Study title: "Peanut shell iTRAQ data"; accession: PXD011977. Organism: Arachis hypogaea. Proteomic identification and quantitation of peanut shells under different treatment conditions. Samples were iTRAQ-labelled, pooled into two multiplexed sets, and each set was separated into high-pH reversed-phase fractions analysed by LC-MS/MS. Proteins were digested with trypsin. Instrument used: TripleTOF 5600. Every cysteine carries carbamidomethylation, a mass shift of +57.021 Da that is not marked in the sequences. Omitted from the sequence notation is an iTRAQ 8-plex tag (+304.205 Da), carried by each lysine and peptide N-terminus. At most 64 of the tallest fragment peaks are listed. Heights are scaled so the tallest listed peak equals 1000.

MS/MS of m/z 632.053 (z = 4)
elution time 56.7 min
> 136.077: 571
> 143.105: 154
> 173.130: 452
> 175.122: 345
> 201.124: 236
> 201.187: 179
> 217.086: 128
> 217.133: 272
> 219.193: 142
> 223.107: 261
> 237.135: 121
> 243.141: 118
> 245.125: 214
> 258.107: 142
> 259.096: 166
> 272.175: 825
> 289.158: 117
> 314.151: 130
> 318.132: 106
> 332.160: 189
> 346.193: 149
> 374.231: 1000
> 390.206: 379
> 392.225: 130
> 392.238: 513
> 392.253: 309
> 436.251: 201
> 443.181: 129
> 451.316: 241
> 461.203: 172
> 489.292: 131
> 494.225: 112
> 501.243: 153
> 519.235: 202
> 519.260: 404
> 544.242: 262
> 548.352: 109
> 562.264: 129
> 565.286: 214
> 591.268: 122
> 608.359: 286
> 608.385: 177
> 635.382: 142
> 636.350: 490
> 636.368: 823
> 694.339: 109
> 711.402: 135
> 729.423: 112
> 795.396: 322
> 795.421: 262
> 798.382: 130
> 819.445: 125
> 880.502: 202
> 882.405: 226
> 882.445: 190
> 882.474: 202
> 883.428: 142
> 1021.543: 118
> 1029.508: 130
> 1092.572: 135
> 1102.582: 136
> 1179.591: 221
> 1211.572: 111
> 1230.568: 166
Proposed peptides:
#1 SPFPFSETVEAFSYLETNR (prob. 99%)
Calculated monoisotopic mass: 2524.2429 Da
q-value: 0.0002
Source protein: Enoyl reductase (ER) domain-containing protein (Ahy_A06g029967, A0A445CUR8)
Position in protein: 289-307
Taxon: Arachis hypogaea
Observed mass: 2524.183 Da
Order taken from the database: P4-F5, S6-A11, Y14-L15
Ion assignments:
b3 636.368
imm Y 136.077
b1 392.238
y4 519.260
y3 390.206
y1 175.122
y6 795.396
a3 608.359
b8-H2O 1179.591
b5 880.502
y7 882.445
int PFS 332.160
int PFSE 461.203
y4-H2O 501.243
b2 489.292
int PFS-H2O 314.151
y8 1029.508
y2 289.158
y10-H2O 1211.572
int SET 318.132